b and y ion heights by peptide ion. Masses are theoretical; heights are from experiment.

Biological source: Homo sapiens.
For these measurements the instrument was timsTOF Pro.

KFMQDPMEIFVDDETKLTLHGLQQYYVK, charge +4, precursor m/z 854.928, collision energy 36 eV
1384.204 ... 244 (y23²⁺)
1366.653 ... 390 (b11)
1335.678 ... 415 (y22²⁺)
1270.158 ... 476 (y21²⁺)
1267.585 ... 110 (b10)
1248.674 ... 110 (y10)
1205.636 ... 585 (y20²⁺)
1149.094 ... 488 (y19²⁺)
1141.558 ... 317 (b19²⁺)
1135.589 ... 415 (y9)
1120.517 ... 439 (b9)
1075.560 ... 671 (y18²⁺)
1034.492 ... 792 (b17²⁺)
1026.026 ... 659 (y17²⁺)
1007.432 ... 146 (b8)
998.531 ... 708 (y8)
977.950 ... 524 (b16²⁺)
968.512 ... 402 (y16²⁺)
941.509 ... 598 (y7)
910.999 ... 134 (y15²⁺)
878.390 ... 110 (b7)
846.478 ... 988 (y14²⁺)
828.425 ... 256 (y6)
700.366 ... 1000 (y5)
683.830 ... 573 (b11²⁺)
675.364 ... 878 (y11²⁺)
650.297 ... 110 (b5)
634.296 ... 244 (b10²⁺)
572.308 ... 854 (y4)
568.298 ... 561 (y9²⁺)
560.762 ... 268 (b9²⁺)
504.220 ... 695 (b8²⁺)
439.699 ... 573 (b7²⁺)
407.211 ... 549 (b3)
276.171 ... 122 (b2)
246.181 ... 756 (y2)

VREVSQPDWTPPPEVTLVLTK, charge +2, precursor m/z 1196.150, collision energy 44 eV
1480.841 ... 196 (y13)
1198.585 ... 1000 (b10)
1193.714 ... 235 (y11)
1097.537 ... 441 (b9)
911.458 ... 216 (b8)
699.378 ... 431 (b6)

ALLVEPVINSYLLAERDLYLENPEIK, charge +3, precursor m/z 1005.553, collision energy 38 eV
1425.835 ... 396 (b13)
1415.766 ... 311 (y24²⁺)
1359.224 ... 660 (y23²⁺)
1313.710 ... 104 (b23²⁺)
1309.689 ... 1000 (y22²⁺)
1245.168 ... 736 (y21²⁺)
1147.107 ... 349 (y19²⁺)
1090.565 ... 472 (y18²⁺)
1005.567 ... 104 (b18²⁺)
1005.525 ... 396 (y8)
990.028 ... 377 (y16²⁺)
842.462 ... 274 (y7)
795.412 ... 226 (y13²⁺)
759.894 ... 377 (y12²⁺)
722.445 ... 85 (b7)
623.376 ... 377 (b6)
526.324 ... 679 (b5)
397.281 ... 283 (b4)
298.213 ... 688 (b3)

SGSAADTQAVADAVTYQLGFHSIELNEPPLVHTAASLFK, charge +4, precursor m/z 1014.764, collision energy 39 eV
1584.822 ... 598 (y29²⁺)
1491.790 ... 113 (y27²⁺)
1456.271 ... 196 (y26²⁺)
1406.737 ... 247 (y25²⁺)
1388.657 ... 423 (b27²⁺)
1324.135 ... 93 (b26²⁺)
1280.736 ... 526 (y12)
1210.652 ... 237 (y22²⁺)
1183.683 ... 103 (y11)
1154.110 ... 433 (y21²⁺)
1146.051 ... 93 (b23²⁺)
1145.507 ... 113 (b13)
983.536 ... 680 (y18²⁺)
959.443 ... 773 (b11)
888.406 ... 330 (b10)
874.478 ... 320 (y8)
789.337 ... 423 (b9)
718.300 ... 629 (b8)
640.872 ... 1000 (y12²⁺)
636.372 ... 433 (y6)
590.242 ... 217 (b7)
489.194 ... 474 (b6)
374.167 ... 423 (b5)

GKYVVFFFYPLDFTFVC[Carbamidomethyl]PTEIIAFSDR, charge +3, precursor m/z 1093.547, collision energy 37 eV
1655.810 ... 432 (y14)
1451.732 ... 421 (b24²⁺)
1407.694 ... 463 (y12)
1361.729 ... 105 (b11)
1342.679 ... 211 (b22²⁺)
1308.625 ... 537 (y11)
1293.125 ... 358 (y21²⁺)
1286.137 ... 126 (b21²⁺)
1229.595 ... 263 (b20²⁺)
1219.590 ... 495 (y20²⁺)
1151.592 ... 284 (b9)
1148.595 ... 1000 (y10)
1146.056 ... 600 (y19²⁺)
1066.024 ... 474 (b17²⁺)
1064.525 ... 232 (y18²⁺)
1051.542 ... 358 (y9)
988.529 ... 200 (b8)
986.008 ... 884 (b16²⁺)
936.474 ... 347 (b15²⁺)
862.940 ... 642 (b14²⁺)
841.461 ... 116 (b7)
821.452 ... 568 (y7)
812.416 ... 389 (b13²⁺)
777.885 ... 379 (y13²⁺)
738.882 ... 537 (b12²⁺)
708.367 ... 653 (y6)
704.350 ... 863 (y12²⁺)
694.392 ... 242 (b6)
654.816 ... 705 (y11²⁺)
595.283 ... 547 (y5)
576.300 ... 305 (b9²⁺)
574.801 ... 758 (y10²⁺)
547.324 ... 863 (b5)
524.246 ... 958 (y4)
448.255 ... 537 (b4)
377.178 ... 989 (y3)
290.146 ... 95 (y2)

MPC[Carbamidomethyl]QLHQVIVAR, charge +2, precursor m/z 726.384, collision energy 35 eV
1320.720 ... 83 (y11)
1277.649 ... 226 (b11)
1223.668 ... 451 (y10)
1206.612 ... 263 (b10)
1107.544 ... 263 (b9)
1063.637 ... 384 (y9)
994.460 ... 75 (b8)
935.578 ... 504 (y8)
895.391 ... 308 (b7)
822.494 ... 316 (y7)
767.333 ... 376 (b6)
685.436 ... 1000 (y6)
630.274 ... 496 (b5)
557.377 ... 421 (y5)
517.190 ... 391 (b4)
458.309 ... 782 (y4)
389.131 ... 150 (b3)
345.224 ... 752 (y3)
246.156 ... 368 (y2)

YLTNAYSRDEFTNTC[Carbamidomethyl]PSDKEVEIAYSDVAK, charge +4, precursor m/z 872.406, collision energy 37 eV
1553.769 ... 373 (y14)
1462.666 ... 480 (y25²⁺)
1351.710 ... 493 (y12)
1311.077 ... 586 (b22²⁺)
1246.555 ... 907 (b21²⁺)
1223.615 ... 320 (y11)
1213.548 ... 387 (b10)
1094.573 ... 293 (y10)
1063.999 ... 613 (y19²⁺)
1013.475 ... 1000 (y18²⁺)
995.504 ... 680 (y9)
969.479 ... 533 (b8)
956.454 ... 573 (y17²⁺)
905.930 ... 493 (y16²⁺)
866.462 ... 640 (y8)
825.915 ... 480 (y15²⁺)
753.378 ... 720 (y7)
731.336 ... 267 (b12²⁺)
682.341 ... 894 (y6)
680.812 ... 653 (b11²⁺)
612.311 ... 133 (y11²⁺)
607.278 ... 840 (b10²⁺)
563.282 ... 600 (b5)
519.277 ... 320 (y5)
433.735 ... 133 (y8²⁺)
432.245 ... 907 (y4)
378.202 ... 800 (b3)
277.155 ... 680 (b2)

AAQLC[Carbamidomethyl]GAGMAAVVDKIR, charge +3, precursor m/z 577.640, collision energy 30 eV
1187.656 ... 280 (y12)
1059.598 ... 709 (y10)
1002.576 ... 634 (y9)
871.536 ... 280 (y8)
800.499 ... 333 (y7)
794.919 ... 301 (y15²⁺)
730.889 ... 452 (y14²⁺)
729.462 ... 538 (y6)
729.335 ... 97 (b8)
674.347 ... 108 (y13²⁺)
630.393 ... 441 (y5)
594.332 ... 538 (y12²⁺)
565.821 ... 409 (y11²⁺)
531.325 ... 720 (y4)
530.303 ... 290 (y10²⁺)
416.298 ... 1000 (y3)
365.235 ... 882 (y6²⁺)
315.700 ... 548 (y5²⁺)
271.140 ... 118 (b3)

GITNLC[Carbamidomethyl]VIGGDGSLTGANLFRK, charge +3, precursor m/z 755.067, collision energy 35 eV
1604.875 ... 96 (y16)
1505.807 ... 96 (y15)
1392.723 ... 436 (y14)
1335.702 ... 415 (y13)
1278.680 ... 340 (y12)
1244.594 ... 223 (b13)
1059.044 ... 213 (b21²⁺)
1047.044 ... 447 (y20²⁺)
1019.600 ... 202 (y9)
996.520 ... 638 (y19²⁺)
939.499 ... 553 (y18²⁺)
906.516 ... 340 (y8)
882.957 ... 362 (y17²⁺)
805.468 ... 819 (y7)
802.941 ... 660 (y16²⁺)
758.387 ... 479 (b7)
753.407 ... 564 (y15²⁺)
748.446 ... 245 (y6)
696.865 ... 1000 (y14²⁺)
677.409 ... 553 (y5)
668.354 ... 287 (y13²⁺)
659.318 ... 298 (b6)
582.330 ... 511 (y11²⁺)
563.366 ... 106 (y4)
510.303 ... 596 (y9²⁺)
499.287 ... 245 (b5)
450.282 ... 202 (y3)
386.203 ... 479 (b4)
339.208 ... 958 (y5²⁺)
303.214 ... 255 (y2)

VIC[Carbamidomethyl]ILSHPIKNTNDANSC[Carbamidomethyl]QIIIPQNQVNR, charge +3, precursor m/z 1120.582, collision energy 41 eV
1322.754 ... 188 (y11)
1253.151 ... 938 (b22²⁺)
1196.609 ... 604 (b21²⁺)
1140.067 ... 604 (b20²⁺)
1081.611 ... 938 (y9)
1019.496 ... 417 (b18²⁺)
968.527 ... 188 (y8)
895.965 ... 792 (b16²⁺)
855.443 ... 188 (y7)
803.424 ... 1000 (b14²⁺)
630.332 ... 208 (y5)

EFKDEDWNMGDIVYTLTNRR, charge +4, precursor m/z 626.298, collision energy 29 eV
950.389 ... 400 (b7)
869.938 ... 488 (y14²⁺)
790.340 ... 240 (b13²⁺)
776.899 ... 656 (y13²⁺)
764.310 ... 80 (b6)
719.877 ... 272 (y12²⁺)
654.357 ... 872 (y11²⁺)
649.283 ... 256 (b5)
625.846 ... 464 (y10²⁺)
568.333 ... 192 (y9²⁺)
520.240 ... 208 (b4)
511.791 ... 1000 (y8²⁺)
462.257 ... 480 (y7²⁺)